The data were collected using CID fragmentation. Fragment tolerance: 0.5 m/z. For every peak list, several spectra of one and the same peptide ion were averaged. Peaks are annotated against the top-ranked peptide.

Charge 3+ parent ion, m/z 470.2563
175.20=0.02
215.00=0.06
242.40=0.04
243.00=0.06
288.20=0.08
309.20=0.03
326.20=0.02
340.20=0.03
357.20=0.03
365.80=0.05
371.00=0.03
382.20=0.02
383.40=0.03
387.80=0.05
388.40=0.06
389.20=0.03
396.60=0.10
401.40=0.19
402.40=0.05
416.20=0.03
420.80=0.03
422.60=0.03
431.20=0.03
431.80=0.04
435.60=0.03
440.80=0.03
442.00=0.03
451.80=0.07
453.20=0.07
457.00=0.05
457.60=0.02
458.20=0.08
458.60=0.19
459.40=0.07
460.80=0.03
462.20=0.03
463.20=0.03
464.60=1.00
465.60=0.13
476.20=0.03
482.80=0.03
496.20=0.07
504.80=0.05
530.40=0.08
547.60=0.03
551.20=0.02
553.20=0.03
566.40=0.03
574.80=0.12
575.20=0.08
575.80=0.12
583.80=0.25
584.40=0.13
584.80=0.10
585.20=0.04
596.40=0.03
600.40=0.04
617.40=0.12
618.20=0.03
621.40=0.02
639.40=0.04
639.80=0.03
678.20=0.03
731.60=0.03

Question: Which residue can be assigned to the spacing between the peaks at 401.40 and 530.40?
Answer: The observed gap, 129.00, agrees with the residue mass of glutamate (E), 129.04.

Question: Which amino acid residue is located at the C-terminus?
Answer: The residue is arginine (R).

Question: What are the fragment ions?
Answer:
175.20  y1
288.20  y2
396.60  b7^2
401.40  y3
402.40  y3 isotope
458.60  y8^2
464.60  prec-H2O^3
530.40  y4
574.80  y10-H2O^2
583.80  y10^2
617.40  y5

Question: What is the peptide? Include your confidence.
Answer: LELHNANSEILR [99%]

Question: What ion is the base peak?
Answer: mz=464.60; ion=prec-H2O^3; description=the whole peptide after loss of water

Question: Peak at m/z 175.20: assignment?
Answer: It is y1 at m/z 175.20: the last residue (R), charge 1+.

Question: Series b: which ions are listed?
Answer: b7.